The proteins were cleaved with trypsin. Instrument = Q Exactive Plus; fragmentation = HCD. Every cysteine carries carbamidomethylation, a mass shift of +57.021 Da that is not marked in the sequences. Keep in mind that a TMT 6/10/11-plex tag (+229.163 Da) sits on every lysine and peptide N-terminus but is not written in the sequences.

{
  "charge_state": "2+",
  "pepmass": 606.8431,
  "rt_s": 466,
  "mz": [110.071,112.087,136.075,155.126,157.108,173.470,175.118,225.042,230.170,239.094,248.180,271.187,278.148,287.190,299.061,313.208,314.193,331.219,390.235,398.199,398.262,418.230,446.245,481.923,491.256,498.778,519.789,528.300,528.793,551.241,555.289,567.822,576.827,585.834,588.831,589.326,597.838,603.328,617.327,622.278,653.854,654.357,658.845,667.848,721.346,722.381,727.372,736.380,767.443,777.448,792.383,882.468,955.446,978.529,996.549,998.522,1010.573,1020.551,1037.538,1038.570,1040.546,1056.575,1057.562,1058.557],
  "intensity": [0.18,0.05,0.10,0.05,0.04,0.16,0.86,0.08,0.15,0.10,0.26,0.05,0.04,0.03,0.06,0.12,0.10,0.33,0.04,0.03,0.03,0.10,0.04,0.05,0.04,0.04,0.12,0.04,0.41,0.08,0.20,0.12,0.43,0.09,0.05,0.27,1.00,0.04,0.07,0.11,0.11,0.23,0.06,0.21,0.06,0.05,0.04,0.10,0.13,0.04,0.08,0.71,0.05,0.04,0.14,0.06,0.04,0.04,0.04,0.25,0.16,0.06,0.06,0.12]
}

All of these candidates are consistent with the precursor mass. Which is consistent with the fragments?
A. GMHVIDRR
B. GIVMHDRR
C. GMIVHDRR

A: GMHVIDRR.

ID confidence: 99%
Identified fragments: 110.07: imm. H | 112.09: imm. R-17 | 157.11: y1-18 | 175.12: y1 | 230.17: tag ion | 287.19: b1 | 313.21: y2-18 | 314.19: y2-17 | 331.22: y2 | 390.24: a2 | 418.23: b2 | 446.25: y3 | 519.79: b7^2 | 555.29: b3 | 597.84: precursor-18^2 | 654.36: b4 | 767.44: b5 | 777.45: y6-18 | 882.47: b6 | 1010.57: a7 | 1020.55: b7-18 | 1038.57: b7